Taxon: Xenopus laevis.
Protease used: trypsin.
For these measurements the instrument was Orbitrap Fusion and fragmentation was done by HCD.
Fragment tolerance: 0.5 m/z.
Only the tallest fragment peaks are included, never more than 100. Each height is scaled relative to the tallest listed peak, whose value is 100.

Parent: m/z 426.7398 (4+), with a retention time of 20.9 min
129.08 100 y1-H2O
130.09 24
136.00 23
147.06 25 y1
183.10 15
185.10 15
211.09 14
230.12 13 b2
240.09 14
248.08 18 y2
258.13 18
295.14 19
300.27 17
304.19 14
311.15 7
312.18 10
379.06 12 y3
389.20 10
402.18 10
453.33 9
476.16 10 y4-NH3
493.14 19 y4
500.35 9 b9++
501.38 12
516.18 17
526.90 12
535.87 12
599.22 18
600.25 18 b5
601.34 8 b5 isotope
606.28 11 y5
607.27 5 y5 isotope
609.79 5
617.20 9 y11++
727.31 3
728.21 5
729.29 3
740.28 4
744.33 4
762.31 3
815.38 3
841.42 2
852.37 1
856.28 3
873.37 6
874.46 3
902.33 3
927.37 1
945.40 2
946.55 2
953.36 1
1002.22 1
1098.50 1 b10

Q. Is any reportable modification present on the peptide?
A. None.

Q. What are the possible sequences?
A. KTLQEKPSSVLNMTK
Chance of being right: 99%
Other possibilities: n/a

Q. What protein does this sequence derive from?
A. Death-associated protein-like 1.L (dapl1.L, A3KMT2), residues 47 to 61 (other genes whose proteins hold it: 1).